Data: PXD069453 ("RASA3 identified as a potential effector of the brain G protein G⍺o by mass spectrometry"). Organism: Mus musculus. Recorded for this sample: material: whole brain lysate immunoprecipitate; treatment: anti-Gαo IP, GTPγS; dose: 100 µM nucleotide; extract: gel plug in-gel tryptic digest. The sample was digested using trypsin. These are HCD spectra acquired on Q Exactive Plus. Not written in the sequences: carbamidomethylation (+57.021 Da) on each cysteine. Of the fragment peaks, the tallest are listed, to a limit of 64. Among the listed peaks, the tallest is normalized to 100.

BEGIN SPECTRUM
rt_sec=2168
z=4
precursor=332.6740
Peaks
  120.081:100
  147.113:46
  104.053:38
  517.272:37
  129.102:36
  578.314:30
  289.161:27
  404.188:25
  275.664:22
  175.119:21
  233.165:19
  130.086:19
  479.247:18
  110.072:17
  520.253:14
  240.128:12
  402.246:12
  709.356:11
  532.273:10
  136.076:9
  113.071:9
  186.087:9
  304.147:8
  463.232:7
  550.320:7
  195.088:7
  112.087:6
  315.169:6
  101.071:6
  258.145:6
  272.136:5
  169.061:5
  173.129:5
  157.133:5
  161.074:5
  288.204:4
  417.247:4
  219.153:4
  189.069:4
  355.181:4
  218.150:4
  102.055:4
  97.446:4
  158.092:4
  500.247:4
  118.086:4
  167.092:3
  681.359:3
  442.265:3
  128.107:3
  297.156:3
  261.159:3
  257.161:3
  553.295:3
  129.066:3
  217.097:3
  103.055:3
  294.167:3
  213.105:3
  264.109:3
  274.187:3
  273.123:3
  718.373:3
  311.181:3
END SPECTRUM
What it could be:
#1 RHQGVMVGMGQK: 99%
Elemental formula: C54H94N20O15S2
Monoisotopic mass: 1326.6649 Da
Precursor mass error: +1.5 ppm
Share of listed intensity explained: 41%
Specificity: one end was not made by the enzyme
Matched peaks: 101.07: Q immonium; 104.05: M immonium; 110.07: H immonium; 112.09: R-NH3 immonium; 129.10: y1-H2O; 130.09: y1-NH3; 147.11: y1; 240.13: b4++; 257.16: y2-H2O; 258.15: y2-NH3; 294.17: b2; 315.17: y3-NH3; 355.18: b6++; 463.23: y4; 479.25: b4; 520.25: y5; 550.32: a5; 578.31: b5; 681.36: a6; 709.36: b6